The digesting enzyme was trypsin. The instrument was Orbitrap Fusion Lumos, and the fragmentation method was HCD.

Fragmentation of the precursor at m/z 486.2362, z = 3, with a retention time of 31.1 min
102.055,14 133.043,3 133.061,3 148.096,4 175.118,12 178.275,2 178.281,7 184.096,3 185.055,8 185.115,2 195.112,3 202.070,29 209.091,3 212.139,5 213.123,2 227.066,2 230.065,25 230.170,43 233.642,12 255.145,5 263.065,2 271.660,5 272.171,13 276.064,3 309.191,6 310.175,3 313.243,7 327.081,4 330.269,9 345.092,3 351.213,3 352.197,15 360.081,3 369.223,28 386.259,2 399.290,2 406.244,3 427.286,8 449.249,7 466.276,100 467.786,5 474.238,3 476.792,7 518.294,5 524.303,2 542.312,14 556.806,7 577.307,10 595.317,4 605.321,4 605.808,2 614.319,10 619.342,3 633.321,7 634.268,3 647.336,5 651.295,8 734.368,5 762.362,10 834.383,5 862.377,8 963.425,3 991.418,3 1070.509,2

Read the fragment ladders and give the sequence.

Precursor m/z 486.2362 at 3+ works out to 1455.687 Da neutral mass.

Stepping through the y ions from the C-terminus, beginning from water plus a proton (19.018):
y1 175.118: +156.100 = R
y2 272.171: +97.053 = P
y3 369.223: +97.052 = P
y4 466.276: +97.053 = P
y5 595.317: +129.041 = E
From the end of the y ladder to the whole peptide (MH+): 861.38 = a gap of unknown composition

For the b series, read from the N-terminus and start from a proton (1.007):
b2 474.238: +473.231 = a mass that would fit D + E, after taking off the terminal +229.16
b3 634.268: +160.030 = C(+57.02)
b 862.377: +228.109 = a mass that would fit D + L/I, or E + V, or M + P
b 991.418: +129.041 = E

These singly charged ions give only part of the sequence: [473.231]C[Carbamidomethyl][228.109]EPPPR.

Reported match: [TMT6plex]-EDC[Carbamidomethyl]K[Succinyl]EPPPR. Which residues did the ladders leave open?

The gap of 473.231 is [TMT6plex]-ED, calculated 473.232.
The gap of 228.109 is K[Succinyl], calculated 228.111.
Whole peptide: calculated 1455.687 Da, measured 1455.687.

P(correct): 90%
Labelled peaks: immonium E 102.055, immonium C(cam) 133.043, y1 175.118, y3 2+ 185.115, int(PP) 195.112, cleaved tag 230.170, y4 2+ 233.642, y2-NH3 255.145, y2 272.171, int(DC[Carbamidomethyl]) 276.064, y3-H2O 351.213, y3-NH3 352.197, y3 369.223, y4-NH3 449.249, y4 466.276, b2 474.238, y5-H2O 577.307, y5 595.317, b3 634.268, a4 834.383, b4 862.377, a5 963.425, b5 991.418